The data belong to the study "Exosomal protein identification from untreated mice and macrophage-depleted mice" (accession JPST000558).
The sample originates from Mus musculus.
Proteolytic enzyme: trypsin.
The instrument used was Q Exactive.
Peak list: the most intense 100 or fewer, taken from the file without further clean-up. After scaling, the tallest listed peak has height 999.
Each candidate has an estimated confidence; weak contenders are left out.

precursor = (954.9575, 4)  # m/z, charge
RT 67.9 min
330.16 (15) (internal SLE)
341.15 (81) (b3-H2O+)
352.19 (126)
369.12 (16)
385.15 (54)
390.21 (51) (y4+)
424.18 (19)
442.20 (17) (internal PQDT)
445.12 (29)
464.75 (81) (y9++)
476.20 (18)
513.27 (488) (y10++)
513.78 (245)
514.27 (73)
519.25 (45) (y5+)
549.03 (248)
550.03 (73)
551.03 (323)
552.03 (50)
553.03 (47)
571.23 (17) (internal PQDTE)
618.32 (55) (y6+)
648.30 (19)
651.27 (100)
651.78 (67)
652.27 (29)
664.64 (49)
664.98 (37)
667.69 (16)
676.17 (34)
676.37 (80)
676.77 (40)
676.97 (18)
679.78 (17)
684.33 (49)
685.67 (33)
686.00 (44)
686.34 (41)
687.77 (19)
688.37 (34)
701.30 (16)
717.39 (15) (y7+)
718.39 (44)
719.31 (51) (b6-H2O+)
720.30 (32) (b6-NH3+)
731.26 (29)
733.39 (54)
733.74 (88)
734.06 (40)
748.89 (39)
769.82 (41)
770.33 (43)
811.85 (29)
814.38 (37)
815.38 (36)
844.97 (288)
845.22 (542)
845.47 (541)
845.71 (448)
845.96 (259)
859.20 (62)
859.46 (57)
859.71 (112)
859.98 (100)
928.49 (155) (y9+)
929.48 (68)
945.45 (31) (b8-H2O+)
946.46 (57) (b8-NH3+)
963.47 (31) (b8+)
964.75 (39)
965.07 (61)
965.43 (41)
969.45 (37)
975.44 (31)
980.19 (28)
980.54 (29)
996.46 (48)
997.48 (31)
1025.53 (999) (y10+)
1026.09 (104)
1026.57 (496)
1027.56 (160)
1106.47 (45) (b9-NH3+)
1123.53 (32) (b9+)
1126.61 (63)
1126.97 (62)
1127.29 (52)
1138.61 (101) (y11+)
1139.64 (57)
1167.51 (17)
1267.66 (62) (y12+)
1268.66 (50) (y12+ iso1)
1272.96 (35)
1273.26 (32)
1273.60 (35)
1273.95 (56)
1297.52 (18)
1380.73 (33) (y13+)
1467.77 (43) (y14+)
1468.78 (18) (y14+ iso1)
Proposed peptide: EQTYNTLLC(+57.02)PQDTELQDNWSLELPPNVVEGSAR - 0.90
Modifications: carbamidomethylation on C9
Theoretical neutral mass: 3815.7948 Da
Error: +1.6 ppm
Share of listed intensity explained: 28%
Backbone bonds with an ion: 12 of 32
Neutral mass: 3815.801 Da
Residues the ladder does not order: E1-L8, P10-W19, P25-N26, G30-R33